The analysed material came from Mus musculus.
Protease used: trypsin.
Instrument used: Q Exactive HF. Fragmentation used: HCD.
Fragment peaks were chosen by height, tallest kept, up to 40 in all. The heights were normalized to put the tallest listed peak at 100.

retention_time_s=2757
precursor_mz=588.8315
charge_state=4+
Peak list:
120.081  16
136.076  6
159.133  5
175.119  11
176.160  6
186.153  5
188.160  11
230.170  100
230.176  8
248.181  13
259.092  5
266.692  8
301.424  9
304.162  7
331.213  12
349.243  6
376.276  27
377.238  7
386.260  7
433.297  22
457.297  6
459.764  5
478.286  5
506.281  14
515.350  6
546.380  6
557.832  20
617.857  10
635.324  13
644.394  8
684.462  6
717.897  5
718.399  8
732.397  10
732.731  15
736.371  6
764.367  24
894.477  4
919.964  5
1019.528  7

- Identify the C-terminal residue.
  It is lysine (K).

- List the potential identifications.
  [+229.1629]-FEEEIK[+229.1629]AEQEERK[+229.1629]
Conf.: 0.99

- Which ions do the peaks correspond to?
  120.08 is immonium F; 230.17 is intact tag; 266.69 is y(2)++; 331.21 is y(3)++; 349.24 is a(1); 376.28 is y(1); 377.24 is b(1); 459.76 is y(5)++; 478.29 is a(2); 506.28 is b(2); 515.35 is y(2)-NH3; 617.86 is b(6)++; 635.32 is b(3); 644.39 is y(3)-NH3; 717.90 is b(8)++; 718.40 is b(8)++ 13C; 736.37 is a(4); 764.37 is b(4)

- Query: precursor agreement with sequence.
  Since the calculated m/z is 588.8308, the error works out to +1.2 ppm.

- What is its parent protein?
  EF-hand domain-containing protein D2 (Efhd2, Q9D8Y0), residues 207 to 219.

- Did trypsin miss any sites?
  The missed-cleavage count is 2, with no cut after K6 and R12.